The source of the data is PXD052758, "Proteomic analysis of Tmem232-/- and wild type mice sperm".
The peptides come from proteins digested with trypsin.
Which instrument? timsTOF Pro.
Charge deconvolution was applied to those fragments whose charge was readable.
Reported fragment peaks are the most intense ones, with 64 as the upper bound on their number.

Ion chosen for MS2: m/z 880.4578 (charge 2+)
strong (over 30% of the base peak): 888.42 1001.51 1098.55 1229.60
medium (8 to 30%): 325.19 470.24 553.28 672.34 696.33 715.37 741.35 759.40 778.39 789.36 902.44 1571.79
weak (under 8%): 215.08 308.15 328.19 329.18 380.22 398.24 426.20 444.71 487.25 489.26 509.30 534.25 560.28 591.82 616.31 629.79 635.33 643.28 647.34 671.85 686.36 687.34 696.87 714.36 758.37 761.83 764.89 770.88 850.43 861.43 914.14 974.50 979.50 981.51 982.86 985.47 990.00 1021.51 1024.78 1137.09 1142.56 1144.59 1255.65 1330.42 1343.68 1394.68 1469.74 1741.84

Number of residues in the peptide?
It contains 15 residues.

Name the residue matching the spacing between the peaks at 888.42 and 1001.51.
The gap comes to 113.09. The residue that fits is leucine or isoleucine (L/I), residue mass 113.08.

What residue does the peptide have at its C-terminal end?
A, alanine.

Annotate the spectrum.
y7: 759.40
b3: 328.19
b6: 741.35
b7: 888.42
b8: 1001.51
b9: 1098.55
b10: 1229.60
b11++: 671.85
b13: 1571.79
internal PMLQ: 470.24

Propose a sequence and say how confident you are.
VLDFEHFLPMLQTVA - 0.99

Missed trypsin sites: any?
None present.

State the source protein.
Myosin light polypeptide 6 (Myl6, Q60605), residues 64 to 78.